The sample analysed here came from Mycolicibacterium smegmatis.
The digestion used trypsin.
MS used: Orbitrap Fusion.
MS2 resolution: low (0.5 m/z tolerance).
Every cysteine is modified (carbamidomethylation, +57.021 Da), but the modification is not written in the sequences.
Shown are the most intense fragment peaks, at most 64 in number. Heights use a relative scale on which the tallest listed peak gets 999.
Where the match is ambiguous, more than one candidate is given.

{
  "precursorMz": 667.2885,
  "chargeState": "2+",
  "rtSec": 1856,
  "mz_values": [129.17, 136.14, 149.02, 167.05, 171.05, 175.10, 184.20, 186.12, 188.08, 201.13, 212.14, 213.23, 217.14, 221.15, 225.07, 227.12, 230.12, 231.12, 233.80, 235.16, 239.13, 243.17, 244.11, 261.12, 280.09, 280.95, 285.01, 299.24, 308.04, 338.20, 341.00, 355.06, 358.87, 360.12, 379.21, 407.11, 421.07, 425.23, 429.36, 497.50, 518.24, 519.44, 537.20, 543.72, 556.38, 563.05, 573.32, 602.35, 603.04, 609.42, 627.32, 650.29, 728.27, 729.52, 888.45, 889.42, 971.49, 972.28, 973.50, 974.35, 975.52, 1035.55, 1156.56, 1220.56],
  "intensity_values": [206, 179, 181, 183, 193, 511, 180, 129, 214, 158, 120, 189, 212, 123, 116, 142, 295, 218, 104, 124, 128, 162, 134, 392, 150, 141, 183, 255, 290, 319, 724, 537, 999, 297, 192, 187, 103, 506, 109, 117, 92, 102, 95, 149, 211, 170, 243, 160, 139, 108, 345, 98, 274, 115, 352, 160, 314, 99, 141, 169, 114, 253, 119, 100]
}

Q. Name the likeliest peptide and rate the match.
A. LGQM[Oxidation]CTAMSYR
Confidence: 0.99

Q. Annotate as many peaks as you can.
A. 136.14 (imm. Y), 171.05 (b2), 175.10 (y1), 299.24 (b3), 338.20 (y2), 425.23 (y3), 518.24 (y8 2+), 556.38 (y4), 627.32 (y5), 728.27 (y6), 888.45 (y7), 889.42 (y7 13C), 1035.55 (y8), 1220.56 (y10)

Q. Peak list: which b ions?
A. b2 and b3.

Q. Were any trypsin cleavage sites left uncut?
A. Count: 0.